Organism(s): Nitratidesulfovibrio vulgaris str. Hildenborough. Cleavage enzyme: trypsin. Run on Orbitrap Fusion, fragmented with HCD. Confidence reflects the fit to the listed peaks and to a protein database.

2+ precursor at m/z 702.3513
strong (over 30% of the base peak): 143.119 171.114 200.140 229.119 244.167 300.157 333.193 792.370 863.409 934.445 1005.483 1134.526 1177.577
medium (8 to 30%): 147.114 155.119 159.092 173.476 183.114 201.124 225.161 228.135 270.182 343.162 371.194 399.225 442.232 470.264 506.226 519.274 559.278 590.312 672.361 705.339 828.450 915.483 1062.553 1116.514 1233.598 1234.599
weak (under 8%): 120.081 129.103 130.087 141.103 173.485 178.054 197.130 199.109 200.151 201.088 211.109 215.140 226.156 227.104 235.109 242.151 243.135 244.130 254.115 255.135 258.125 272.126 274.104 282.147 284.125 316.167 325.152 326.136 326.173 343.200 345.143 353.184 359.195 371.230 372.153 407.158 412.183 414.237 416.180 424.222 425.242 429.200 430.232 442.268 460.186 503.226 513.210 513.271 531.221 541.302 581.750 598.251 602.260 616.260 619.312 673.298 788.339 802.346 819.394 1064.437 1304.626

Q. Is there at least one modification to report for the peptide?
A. Modifications to report: none.

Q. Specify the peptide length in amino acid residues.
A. Residues: 13.

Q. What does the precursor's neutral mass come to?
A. 1402.688 Da = 2 × (m/z − 1.00728).

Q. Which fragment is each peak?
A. 129.103: y1-H2O; 130.087: y1-NH3; 143.119: a2; 147.114: y1; 159.092: imm. W; 171.114: b2; 201.088: int. EA; 201.124: int. VE-CO; 211.109: int. VE-H2O; 229.119: int. VE; 254.115: int. EAA-H2O; 258.125: int. AW; 270.182: b3; 272.126: int. EAA; 274.104: int. ASD; 282.147: int. AVE-H2O; 300.157: int. AVE; 316.167: y2-NH3; 333.193: y2; 345.143: int. AASD; 371.194: int. AVEA; 371.230: a4; 399.225: b4; 442.268: a5; 460.186: int. SDAW; 470.264: b5; 519.274: y3; 541.302: b6; 590.312: y4; 705.339: y5; 792.370: y6; 863.409: y7; 934.445: y8; 1005.483: y9; 1116.514: y10-H2O; 1134.526: y10; 1233.598: y11; 1234.599: y11 13C; 1304.626: y12

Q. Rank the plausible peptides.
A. VAVEAAASDAWWK (prob. 99%)
Further peaks fit a co-eluting peptide: NIDFSGVLEADPK, charge 2, m/z 702.85; its peaks: 228.135: b2; 244.167: y2; 343.162: b3; 359.195: y3; 430.232: y4; 559.278: y5; 672.361: y6; 828.450: y8; 915.483: y9; 1062.553: y10; 1177.577: y11